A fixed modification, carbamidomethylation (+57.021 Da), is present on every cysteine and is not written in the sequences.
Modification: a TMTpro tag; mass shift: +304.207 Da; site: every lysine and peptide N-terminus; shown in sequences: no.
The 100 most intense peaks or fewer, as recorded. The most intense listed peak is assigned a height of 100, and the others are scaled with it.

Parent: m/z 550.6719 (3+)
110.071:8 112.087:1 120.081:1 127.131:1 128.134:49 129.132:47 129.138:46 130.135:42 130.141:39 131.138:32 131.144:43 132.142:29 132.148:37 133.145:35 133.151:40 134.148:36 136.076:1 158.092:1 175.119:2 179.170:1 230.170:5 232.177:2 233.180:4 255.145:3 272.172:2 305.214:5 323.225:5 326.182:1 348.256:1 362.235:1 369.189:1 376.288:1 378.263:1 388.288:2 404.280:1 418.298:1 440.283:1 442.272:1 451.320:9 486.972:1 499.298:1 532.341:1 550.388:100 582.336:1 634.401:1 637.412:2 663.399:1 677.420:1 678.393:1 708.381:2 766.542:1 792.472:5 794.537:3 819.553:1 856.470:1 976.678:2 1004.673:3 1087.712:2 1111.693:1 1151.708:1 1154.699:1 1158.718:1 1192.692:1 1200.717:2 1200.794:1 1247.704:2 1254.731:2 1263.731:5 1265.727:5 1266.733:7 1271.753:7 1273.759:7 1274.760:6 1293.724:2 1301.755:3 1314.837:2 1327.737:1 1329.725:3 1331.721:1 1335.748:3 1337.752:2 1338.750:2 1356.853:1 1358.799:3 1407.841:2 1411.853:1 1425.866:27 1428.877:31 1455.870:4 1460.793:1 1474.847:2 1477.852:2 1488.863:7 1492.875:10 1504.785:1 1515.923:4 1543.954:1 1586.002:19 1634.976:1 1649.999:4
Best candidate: GKPLM[Oxidation]LNPR - 0.90
Modified residues: oxidation on M5; Formula: C61[13C]14H130N16[15N]4O18S; Precursor error: -0.3 ppm; Backbone bonds with an ion: 6 of 8; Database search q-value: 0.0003; Source protein: Malic enzyme (Me2, A0A0G2K502); Location: 39-47; Species: Rattus norvegicus; Precursor neutral mass: 1648.994 Da; Residues whose order the peaks leave open: P3-L4, L6-N7
Marked peaks: 112.09 Imm-R-NH3; 127.13 tag reporter; 128.13 tag reporter; 129.13 tag reporter; 129.14 tag reporter; 130.14 tag reporter; 130.14 tag reporter; 131.14 tag reporter; 131.14 tag reporter; 132.14 tag reporter; 132.15 tag reporter; 133.15 tag reporter; 133.15 tag reporter; 134.15 tag reporter; 158.09 y1-NH3+; 175.12 y1+; 255.15 y2-NH3+; 272.17 y2+; 305.21 intact tag; 362.24 b1+; 369.19 y3-NH3+; 499.30 y4+; 582.34 y5-CH4SO+; 766.54 a2+; 792.47 y7-CH4SO+; 794.54 b2+; 856.47 y7+; 976.68 a4+; 1004.67 b4+; 1087.71 b5-CH4SO+; 1151.71 b5+; 1200.79 b6-CH4SO+; 1271.75 y8-NH3+; 1314.84 b7-CH4SO+; 1650.00 parent+

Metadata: The origin of the sample is Rattus norvegicus. The sample: material: hippocampus; time: aged (70 weeks old at start); tmt mix: ethanol gavage and water gavage rats; fraction: 18. Protease: trypsin. Run on Q Exactive HF.